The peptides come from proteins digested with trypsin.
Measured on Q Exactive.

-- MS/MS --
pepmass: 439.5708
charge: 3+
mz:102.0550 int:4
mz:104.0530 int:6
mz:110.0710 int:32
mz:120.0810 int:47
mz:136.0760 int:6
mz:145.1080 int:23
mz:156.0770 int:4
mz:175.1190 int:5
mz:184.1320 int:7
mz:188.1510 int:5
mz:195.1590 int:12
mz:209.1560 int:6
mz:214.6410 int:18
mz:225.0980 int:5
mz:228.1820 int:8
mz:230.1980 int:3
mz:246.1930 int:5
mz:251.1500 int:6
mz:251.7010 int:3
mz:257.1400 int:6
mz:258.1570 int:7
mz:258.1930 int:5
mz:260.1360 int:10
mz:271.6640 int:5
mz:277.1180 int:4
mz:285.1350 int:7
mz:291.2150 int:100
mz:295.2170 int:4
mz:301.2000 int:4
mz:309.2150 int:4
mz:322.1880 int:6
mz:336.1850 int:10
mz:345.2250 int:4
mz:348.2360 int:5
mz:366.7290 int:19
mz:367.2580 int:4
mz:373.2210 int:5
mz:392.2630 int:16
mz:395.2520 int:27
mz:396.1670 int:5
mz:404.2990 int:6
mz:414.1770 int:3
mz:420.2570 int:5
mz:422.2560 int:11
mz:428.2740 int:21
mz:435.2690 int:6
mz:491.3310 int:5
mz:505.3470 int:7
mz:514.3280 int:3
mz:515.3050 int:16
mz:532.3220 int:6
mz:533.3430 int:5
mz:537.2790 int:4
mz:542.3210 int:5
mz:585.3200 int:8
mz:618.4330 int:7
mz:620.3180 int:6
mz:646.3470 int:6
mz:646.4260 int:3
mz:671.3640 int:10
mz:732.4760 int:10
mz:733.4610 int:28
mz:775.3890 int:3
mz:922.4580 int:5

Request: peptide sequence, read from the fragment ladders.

The precursor has m/z 439.5708 and charge 3+, which gives a neutral mass of 1315.691 Da.

For the y series, read from the C-terminus and start from water plus a proton (19.018):
y1 291.2150: +272.1972 = K(+144.10)
y2 428.2740: +137.0590 = H
y3 515.3050: +87.0310 = S
y4 646.3470: +131.0420 = M
y5 775.3890: +129.0420 = E
y6 922.4580: +147.0690 = F
Mass difference, last y ion to MH+: 394.24 = a gap that could be H + L/I, after taking off the terminal +144.10

Stepping through the b ions from the N-terminus, beginning from a proton (1.007):
b1 258.1930: +257.1857 = L/I with the terminal +144.10
b2 395.2520: +137.0590 = H
b3 542.3210: +147.0690 = F
b4 671.3640: +129.0430 = E

The matched peptide is (+144.10)-LHFEMSHK(+144.10), calculated mass 1315.695 Da. These steps cannot tell L from I.

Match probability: 0.99
Peak labels: 291.2150 -> y1, 428.2740 -> y2, 214.6410 -> y2++, 515.3050 -> y3, 258.1570 -> y3++, 646.3470 -> y4, 775.3890 -> y5, 922.4580 -> y6, 258.1930 -> b1, 395.2520 -> b2, 542.3210 -> b3, 271.6640 -> b3++, 671.3640 -> b4, 336.1850 -> b4++, 230.1980 -> a1, 367.2580 -> a2, 514.3280 -> a3, 225.0980 -> int. SH, 257.1400 -> int. HF-CO, 277.1180 -> int. FE, 285.1350 -> int. HF, 396.1670 -> int. HFE-H2O, 414.1770 -> int. HFE, 102.0550 -> immonium E, 104.0530 -> immonium M, 110.0710 -> immonium H, 120.0810 -> immonium F, 145.1080 -> whole tag